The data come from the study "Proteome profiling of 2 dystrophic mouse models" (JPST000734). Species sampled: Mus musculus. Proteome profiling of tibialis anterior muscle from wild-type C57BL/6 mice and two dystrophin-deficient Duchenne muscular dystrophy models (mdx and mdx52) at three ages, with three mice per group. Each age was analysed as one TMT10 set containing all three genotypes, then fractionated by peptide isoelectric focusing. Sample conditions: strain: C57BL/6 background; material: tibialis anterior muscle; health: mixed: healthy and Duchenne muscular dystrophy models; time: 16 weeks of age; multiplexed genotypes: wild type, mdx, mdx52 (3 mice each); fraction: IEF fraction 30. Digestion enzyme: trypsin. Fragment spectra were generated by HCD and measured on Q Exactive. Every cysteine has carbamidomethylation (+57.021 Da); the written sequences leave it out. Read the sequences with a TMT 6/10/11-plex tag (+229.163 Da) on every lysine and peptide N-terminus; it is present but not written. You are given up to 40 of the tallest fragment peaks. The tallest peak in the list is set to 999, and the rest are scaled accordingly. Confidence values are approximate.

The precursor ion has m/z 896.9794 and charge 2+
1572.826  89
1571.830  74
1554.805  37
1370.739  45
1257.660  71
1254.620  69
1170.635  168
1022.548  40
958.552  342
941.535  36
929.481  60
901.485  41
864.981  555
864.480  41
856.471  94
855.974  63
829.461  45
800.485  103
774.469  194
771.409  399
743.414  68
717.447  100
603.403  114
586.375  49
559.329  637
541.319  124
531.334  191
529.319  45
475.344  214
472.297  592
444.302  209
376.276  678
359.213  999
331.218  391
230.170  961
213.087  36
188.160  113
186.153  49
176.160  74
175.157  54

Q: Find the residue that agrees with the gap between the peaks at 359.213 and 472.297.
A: The two peaks differ by 113.084; this matches leucine or isoleucine (L/I), residue mass 113.084.

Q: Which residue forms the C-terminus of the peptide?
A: Lysine, symbol K.

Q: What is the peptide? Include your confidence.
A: ELSPDGTM[Oxidation]NQVK
Reliability: very high, 99%

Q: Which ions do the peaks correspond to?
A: 359.213 -> b(1); 230.170 -> intact tag; 376.276 -> y(1); 559.329 -> b(3); 472.297 -> b(2); 864.981 -> prec-CH4SO(2+); 771.409 -> b(5); 331.218 -> a(1); 958.552 -> y(7)-CH4SO; 475.344 -> y(2); 444.302 -> a(2); 531.334 -> a(3); 1170.635 -> y(9)-CH4SO; 541.319 -> b(3)-H2O; 603.403 -> y(3); 800.485 -> y(5)-CH4SO; 717.447 -> y(4); 1257.660 -> y(10)-CH4SO; 1254.620 -> b(10)-CH4SO; 743.414 -> a(5); 929.481 -> b(7); 586.375 -> y(3)-NH3; 901.485 -> a(7); 864.480 -> y(5); 1022.548 -> y(7); 213.087 -> PD internal

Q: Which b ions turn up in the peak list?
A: b1, b2, b3, b5 and b7.

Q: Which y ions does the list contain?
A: y1, y2, y3, y4, y5 and y7.